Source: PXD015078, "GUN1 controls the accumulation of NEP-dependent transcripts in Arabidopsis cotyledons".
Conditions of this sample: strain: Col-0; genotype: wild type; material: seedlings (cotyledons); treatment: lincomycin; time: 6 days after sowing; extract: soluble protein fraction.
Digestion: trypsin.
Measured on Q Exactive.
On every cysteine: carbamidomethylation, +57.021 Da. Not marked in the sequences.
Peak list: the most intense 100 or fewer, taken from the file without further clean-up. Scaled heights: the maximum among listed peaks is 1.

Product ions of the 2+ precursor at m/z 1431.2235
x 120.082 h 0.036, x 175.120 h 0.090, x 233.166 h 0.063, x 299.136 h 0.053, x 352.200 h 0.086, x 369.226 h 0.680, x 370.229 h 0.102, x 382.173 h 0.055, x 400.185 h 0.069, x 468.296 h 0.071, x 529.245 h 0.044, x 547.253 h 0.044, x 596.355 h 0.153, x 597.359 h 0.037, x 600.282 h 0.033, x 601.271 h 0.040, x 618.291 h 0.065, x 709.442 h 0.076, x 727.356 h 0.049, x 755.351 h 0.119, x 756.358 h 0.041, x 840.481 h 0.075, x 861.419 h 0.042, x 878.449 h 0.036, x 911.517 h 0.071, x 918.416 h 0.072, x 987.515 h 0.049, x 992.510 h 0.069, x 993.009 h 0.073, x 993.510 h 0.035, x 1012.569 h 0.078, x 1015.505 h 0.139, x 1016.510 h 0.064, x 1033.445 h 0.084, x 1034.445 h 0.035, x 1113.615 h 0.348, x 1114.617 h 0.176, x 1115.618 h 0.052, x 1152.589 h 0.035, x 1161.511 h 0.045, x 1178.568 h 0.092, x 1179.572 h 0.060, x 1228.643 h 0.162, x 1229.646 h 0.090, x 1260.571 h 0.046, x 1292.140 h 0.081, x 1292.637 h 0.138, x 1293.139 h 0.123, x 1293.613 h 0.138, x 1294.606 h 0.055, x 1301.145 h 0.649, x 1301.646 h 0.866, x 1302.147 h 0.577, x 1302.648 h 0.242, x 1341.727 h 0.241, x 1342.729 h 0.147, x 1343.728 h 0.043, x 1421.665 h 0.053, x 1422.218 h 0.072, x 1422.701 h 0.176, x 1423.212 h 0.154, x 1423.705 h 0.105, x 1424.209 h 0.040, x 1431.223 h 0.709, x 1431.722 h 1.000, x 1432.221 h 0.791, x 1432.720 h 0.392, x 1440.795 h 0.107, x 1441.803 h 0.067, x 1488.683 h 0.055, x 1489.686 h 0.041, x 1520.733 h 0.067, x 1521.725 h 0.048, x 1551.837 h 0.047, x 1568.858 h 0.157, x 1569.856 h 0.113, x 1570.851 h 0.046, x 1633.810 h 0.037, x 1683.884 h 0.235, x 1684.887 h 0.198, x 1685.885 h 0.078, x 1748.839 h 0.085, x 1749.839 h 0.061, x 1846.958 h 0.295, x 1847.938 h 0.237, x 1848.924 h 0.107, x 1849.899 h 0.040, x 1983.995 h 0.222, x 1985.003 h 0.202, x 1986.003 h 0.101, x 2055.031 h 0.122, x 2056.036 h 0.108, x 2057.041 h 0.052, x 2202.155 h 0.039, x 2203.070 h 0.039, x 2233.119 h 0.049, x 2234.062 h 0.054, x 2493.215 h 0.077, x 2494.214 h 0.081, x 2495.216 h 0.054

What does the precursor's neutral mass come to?
2860.432 Da, i.e. (m/z − 1.00728) × 2.

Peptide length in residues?
The peptide has 26 residues.

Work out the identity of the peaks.
imm F 120.082 | y1 175.120 | a2 233.166 | int PSN 299.136 | y3-NH3 352.200 | y3 369.226 | y3 isotope 370.229 | int PSNT 400.185 | y4 468.296 | int PSNTF 547.253 | y6 596.355 | y6 isotope 597.359 | int PSNTFA 618.291 | y7 709.442 | y8 840.481 | b8-NH3 861.419 | b8 878.449 | y9 911.517 | a9 987.515 | y18 2+ 992.510 | y18 2+ isotope 993.009 | y18 2+ 2nd isotope 993.510 | y10 1012.569 | b9 1015.505 | b9 isotope 1016.510 | y11 1113.615 | y11 isotope 1114.617 | y11 2nd isotope 1115.618 | b10 1178.568 | b10 isotope 1179.572 | y12 1228.643 | y12 isotope 1229.646 | y24-H2O 2+ 1292.140 | y24-H2O 2+ isotope 1292.637 | y24-H2O 2+ 2nd isotope 1293.139 | y24 2+ 1301.145 | y24 2+ isotope 1301.646 | y24 2+ 2nd isotope 1302.147 | y24 2+ 3rd isotope 1302.648 | y13 1341.727 | y13 isotope 1342.729 | y13 2nd isotope 1343.728 | b12 1421.665 | precursor-H2O 2+ 1422.218 | precursor-NH3 2+ 1422.701 | precursor-NH3 2+ isotope 1423.212 | precursor-NH3 2+ 2nd isotope 1423.705 | precursor-NH3 2+ 3rd isotope 1424.209 | precursor 2+ 1431.223 | precursor 2+ isotope 1431.722 | precursor 2+ 2nd isotope 1432.221 | precursor 2+ 3rd isotope 1432.720 | y14 1440.795 | y14 isotope 1441.803 | b13 1520.733 | b13 isotope 1521.725 | y15-NH3 1551.837 | y15 1568.858 | y15 isotope 1569.856 | y15 2nd isotope 1570.851 | b14 1633.810 | y16 1683.884 | y16 isotope 1684.887 | y16 2nd isotope 1685.885 | b15 1748.839 | b15 isotope 1749.839 | y17 1846.958 | b16 1849.899 | y18 1983.995 | y18 isotope 1985.003 | y18 2nd isotope 1986.003 | y19 2055.031 | y19 isotope 2056.036 | y19 2nd isotope 2057.041 | b23 2493.215 | b23 isotope 2494.214 | b23 2nd isotope 2495.216

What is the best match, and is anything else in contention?
FIPSNTFAHYDQVLDTTAMLGAVPPR
Estimated probability: 0.99